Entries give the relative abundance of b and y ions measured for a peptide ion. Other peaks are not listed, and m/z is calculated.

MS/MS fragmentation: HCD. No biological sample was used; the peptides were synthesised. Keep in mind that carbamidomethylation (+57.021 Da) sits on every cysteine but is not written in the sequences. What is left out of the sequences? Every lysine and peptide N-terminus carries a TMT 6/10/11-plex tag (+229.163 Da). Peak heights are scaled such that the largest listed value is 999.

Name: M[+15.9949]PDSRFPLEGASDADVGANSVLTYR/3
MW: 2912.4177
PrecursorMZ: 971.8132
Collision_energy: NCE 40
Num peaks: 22
175.119 729 y1
338.182 210 y2
377.206 160 b1
439.230 80 y3
552.314 150 y4
589.285 130 b3
651.382 190 y5
738.414 170 y6
852.457 170 y7
917.928 70 b15^2+
919.450 60 y18^2+
923.495 160 y8
980.516 569 y9
1079.584 999 y10
1163.077 509 y22^2+
1194.611 250 y11
1265.648 679 y12
1269.117 240 y24^2+
1380.675 100 y13
1467.707 110 y14
1595.766 200 y16
1724.809 70 y17

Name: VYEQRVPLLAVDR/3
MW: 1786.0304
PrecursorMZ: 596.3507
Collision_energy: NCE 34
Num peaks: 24
175.119 689 y1
290.146 20 y2
329.239 120 b1
389.214 20 y3
392.240 80 y7^2+
453.256 360 b5^2+
460.251 50 y4
492.302 110 b2
502.790 90 b6^2+
519.825 20 y9^2+
551.316 20 b7^2+
573.336 100 y5
583.854 999 y10^2+
607.858 120 b8^2+
621.345 490 b3
648.375 20 y11^2+
664.400 140 b9^2+
686.420 50 y6
699.919 210 b10^2+
729.907 110 y12^2+
749.453 70 b11^2+
783.472 290 y7
806.967 500 b12^2+
882.541 100 y8

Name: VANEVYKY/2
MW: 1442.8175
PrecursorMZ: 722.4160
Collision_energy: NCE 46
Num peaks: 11
329.239 679 b1
400.276 420 b2
514.319 579 b3
539.339 330 y2
643.361 999 b4
702.402 170 y3
742.430 210 b5
801.471 50 y4
905.493 80 b6
930.513 20 y5
1115.593 20 y7

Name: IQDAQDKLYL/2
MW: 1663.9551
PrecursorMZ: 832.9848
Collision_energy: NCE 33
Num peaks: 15
343.254 589 b1
471.313 230 b2
586.340 939 b3
629.364 629 b7^2+
657.377 130 b4
685.906 999 b8^2+
765.507 739 y4
767.438 879 b9^2+
785.435 150 b5
880.534 100 y5
900.462 669 b6
1008.593 80 y6
1079.630 440 y7
1194.657 110 y8
1322.715 220 y9

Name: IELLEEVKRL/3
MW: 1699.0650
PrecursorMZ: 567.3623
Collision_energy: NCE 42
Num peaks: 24
132.102 40 y1
288.203 110 y2
323.234 30 y3^2+
343.254 480 b1
372.768 350 y4^2+
437.290 390 y5^2+
472.297 999 b2
501.811 60 y6^2+
558.353 140 y7^2+
585.381 869 b3
614.895 140 y8^2+
645.461 30 y3
679.416 210 y9^2+
698.465 370 b4
706.942 150 b8^2+
744.529 20 y4
827.508 240 b5
873.572 50 y5
956.550 150 b6
1002.615 90 y6
1055.619 40 b7
1115.699 80 y7
1228.783 30 y8
1357.825 30 y9

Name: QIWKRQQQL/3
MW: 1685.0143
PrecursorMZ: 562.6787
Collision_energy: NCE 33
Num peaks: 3
358.229 500 b1
507.829 999 b4^2+
664.904 500 y8^2+

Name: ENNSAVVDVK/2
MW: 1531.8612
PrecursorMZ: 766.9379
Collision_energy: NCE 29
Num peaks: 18
359.213 150 b1
376.276 270 y1
473.256 70 b2
475.344 999 y2
587.299 90 b3
590.371 140 y3
674.331 80 b4
689.440 210 y4
745.368 160 b5
788.508 100 y5
844.436 170 b6
859.545 100 y6
943.505 160 b7
946.577 80 y7
1058.532 859 b8
1060.620 40 y8
1157.600 190 b9
1174.663 120 y9

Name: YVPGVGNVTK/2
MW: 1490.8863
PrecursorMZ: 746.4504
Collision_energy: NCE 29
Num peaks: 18
376.276 70 y1
393.234 280 b1
477.323 90 y2
492.302 899 b2
500.803 170 y8^2+
550.337 100 y9^2+
576.392 30 y3
646.376 30 b4
690.435 20 y4
745.445 110 b5
747.456 140 y5
846.525 30 y6
903.546 30 y7
916.509 20 b7
1000.599 999 y8
1015.577 40 b8
1099.667 150 y9
1116.625 30 b9

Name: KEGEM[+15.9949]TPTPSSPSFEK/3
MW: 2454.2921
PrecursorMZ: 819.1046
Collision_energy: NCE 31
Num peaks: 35
358.739 100 b2^2+
376.276 190 y1
418.739 270 y5^2+
451.771 130 b4^2+
462.255 100 y6^2+
505.318 150 y2
525.289 170 b5^2+
554.298 659 y8^2+
575.813 549 b6^2+
587.428 40 b1
604.822 30 y9^2+
624.339 50 b7^2+
652.387 140 y3
653.348 300 y10^2+
674.863 989 b8^2+
703.872 60 y11^2+
716.471 30 b2
739.419 160 y4
766.905 210 b10^2+
773.492 20 b3
810.421 310 b11^2+
836.472 949 y5
902.535 90 b4
923.504 270 y6
975.998 10 b14^2+
1010.536 180 y7
1040.519 60 b15^2+
1049.570 80 b5
1107.588 999 y8
1150.618 450 b6
1208.636 110 y9
1305.689 400 y10
1348.718 220 b8
1406.736 40 y11
1619.835 40 b11

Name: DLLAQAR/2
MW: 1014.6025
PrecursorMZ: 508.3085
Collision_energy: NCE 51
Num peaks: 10
175.119 549 y1
246.156 90 y2
345.197 999 b1
374.215 40 y3
445.252 60 y4
458.281 879 b2
558.336 50 y5
571.365 470 b3
642.402 110 b4
671.420 140 y6

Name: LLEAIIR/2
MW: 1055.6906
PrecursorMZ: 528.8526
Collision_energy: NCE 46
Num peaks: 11
175.119 989 y1
288.203 120 y2
343.254 450 b1
401.287 40 y3
456.338 350 b2
472.324 300 y4
585.381 999 b3
601.367 80 y5
656.418 839 b4
714.451 160 y6
769.502 150 b5